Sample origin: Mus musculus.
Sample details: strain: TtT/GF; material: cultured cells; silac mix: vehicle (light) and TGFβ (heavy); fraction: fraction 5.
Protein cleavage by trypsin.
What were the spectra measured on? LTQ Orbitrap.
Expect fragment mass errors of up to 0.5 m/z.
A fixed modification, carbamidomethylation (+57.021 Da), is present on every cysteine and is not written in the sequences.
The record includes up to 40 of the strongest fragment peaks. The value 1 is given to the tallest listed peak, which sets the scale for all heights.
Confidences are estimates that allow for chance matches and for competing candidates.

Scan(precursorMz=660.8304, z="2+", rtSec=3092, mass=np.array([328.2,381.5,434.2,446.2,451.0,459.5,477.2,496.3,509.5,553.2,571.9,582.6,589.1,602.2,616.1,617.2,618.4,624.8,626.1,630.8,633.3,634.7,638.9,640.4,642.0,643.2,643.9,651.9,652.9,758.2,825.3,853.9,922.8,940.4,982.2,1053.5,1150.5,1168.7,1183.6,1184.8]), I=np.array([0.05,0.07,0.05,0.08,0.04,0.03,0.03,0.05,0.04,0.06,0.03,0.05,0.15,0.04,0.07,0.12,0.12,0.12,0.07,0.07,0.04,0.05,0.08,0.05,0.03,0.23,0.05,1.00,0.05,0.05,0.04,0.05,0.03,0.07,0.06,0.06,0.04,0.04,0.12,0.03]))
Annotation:
b4-H2O 434.2
y4 496.3
prec-H2O^2 651.9
b7 825.3
b8 940.4
b9 1053.5
b10-H2O 1150.5
b10 1168.7
y10 1183.6
Candidates, best first: {"HSNLMLEDLDK[Label:13C(6)]": "99%"}
Theoretical neutral mass: 1319.6487 Da; Precursor mass error: -1.8 ppm; Share of listed intensity explained: 42%; Bond coverage: 5 of 10; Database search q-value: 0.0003; Measured neutral mass: 1319.646 Da